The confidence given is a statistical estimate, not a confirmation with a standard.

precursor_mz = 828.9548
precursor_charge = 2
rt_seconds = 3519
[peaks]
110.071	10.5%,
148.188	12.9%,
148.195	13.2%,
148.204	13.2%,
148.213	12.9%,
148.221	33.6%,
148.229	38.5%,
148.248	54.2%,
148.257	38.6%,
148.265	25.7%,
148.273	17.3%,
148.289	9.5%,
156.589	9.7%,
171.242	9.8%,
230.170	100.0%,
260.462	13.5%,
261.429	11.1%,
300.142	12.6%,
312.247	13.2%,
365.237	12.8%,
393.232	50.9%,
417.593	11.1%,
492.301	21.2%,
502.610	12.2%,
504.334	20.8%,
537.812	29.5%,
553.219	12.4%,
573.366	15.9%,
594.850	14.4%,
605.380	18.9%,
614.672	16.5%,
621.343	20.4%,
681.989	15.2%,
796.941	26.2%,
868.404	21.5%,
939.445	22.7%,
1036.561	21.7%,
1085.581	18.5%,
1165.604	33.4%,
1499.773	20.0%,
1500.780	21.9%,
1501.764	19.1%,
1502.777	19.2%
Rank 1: [TMT6plex]-YVEC[Carbamidomethyl]SALTQK[TMT6plex]
Assignment confidence: firm, 99%
Elemental formula: C67[13C]8H123N15[15N]2O22S; Precursor error: -0.5 ppm; Matched intensity: 36%; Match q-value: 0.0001; Observed mass: 1655.895 Da; Residues the ladder does not order: C4-S5, Q9-K10
Fragment ions: 230.17 is whole tag, 365.24 is a1, 393.23 is b1, 492.30 is b2, 504.33 is y2, 605.38 is y3, 621.34 is b3, 868.40 is b5, 939.45 is b6, 1036.56 is y7, 1165.60 is y8

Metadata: Material from Felis catus was analysed. Sample details: material: kidney medulla. Proteolytic enzyme: trypsin. Instrument | Orbitrap Fusion Lumos.